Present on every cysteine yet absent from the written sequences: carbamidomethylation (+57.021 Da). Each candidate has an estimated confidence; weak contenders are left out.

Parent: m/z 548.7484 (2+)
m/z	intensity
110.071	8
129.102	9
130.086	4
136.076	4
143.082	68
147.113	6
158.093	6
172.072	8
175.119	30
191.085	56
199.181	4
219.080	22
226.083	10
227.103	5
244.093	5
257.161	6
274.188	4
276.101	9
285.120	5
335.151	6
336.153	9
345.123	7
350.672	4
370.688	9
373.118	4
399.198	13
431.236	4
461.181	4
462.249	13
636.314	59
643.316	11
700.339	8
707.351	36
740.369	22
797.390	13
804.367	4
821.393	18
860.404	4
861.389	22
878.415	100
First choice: SMGNASSGMVR - 0.99
Modified residues: none
Monoisotopic mass: 1095.4801 Da
Error: +1.9 ppm
Matched intensity: 64%
From protein: E3 ubiquitin-protein ligase RNF113A (RNF113A, O15541)
Location: 169-179
Protein's organism: Homo sapiens
Neutral mass: 1095.482 Da
Peak labels:
158.09  y1-17
172.07  int. GN
175.12  y1
191.09  a2
219.08  b2
257.16  y2-17
274.19  y2
276.10  b3
373.12  b4-17
461.18  b5
462.25  y4
636.31  y6
707.35  y7
804.37  y8-17
821.39  y8
860.40  y9-18
861.39  y9-17
878.42  y9

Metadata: The sample is from Homo sapiens. Experimental condition: clinical group: histologically normal; time: adult; material: natural killer cells; extract: SDS-PAGE gel protein fractionation; method: gel fractionation, LTQ Orbitrap Elite; fraction: 20. Fragmentation by HCD.